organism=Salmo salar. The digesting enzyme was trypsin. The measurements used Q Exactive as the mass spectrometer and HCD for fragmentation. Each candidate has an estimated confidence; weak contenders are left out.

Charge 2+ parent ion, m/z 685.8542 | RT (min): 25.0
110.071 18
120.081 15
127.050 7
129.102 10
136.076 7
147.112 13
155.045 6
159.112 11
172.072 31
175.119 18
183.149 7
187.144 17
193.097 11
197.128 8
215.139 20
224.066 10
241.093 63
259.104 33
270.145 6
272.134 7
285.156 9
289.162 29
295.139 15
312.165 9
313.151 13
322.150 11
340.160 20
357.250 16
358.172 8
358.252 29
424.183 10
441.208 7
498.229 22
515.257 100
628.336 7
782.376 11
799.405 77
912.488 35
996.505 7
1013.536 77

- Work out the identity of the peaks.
  y1 +R = 175.119; y2 +N = 289.162; y4 +PE = 515.257; y5 +L = 628.336; y7 +NG = 799.405; y8 +I = 912.488; y9 +T = 1013.536; b2 +GN = 172.072; b3 +S = 259.104; b4 +V = 358.172; y2-NH3 = 272.134; y4-NH3 = 498.229; y7-NH3 = 782.376; y9-NH3 = 996.505; b2-NH3 = 155.045; b3-H2O = 241.093; b4-H2O = 340.160; b5-H2O = 441.208; internal TI-CO = 187.144; internal TI-H2O = 197.128; internal TI = 215.139; internal ING = 285.156

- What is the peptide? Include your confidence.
  GNSVTINGLPENR (99%)

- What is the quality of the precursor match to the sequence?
  By calculation the m/z is 685.8548, which means an error of -0.8 ppm.

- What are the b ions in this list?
  b2, b3 and b4.

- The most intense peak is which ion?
  Assignment for m/z 515.257: y4, i.e. the last 4 residues (PENR), charge 1+.

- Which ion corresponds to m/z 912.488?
  m/z 912.488: y8, the last 8 residues (INGLPENR), charge 1+.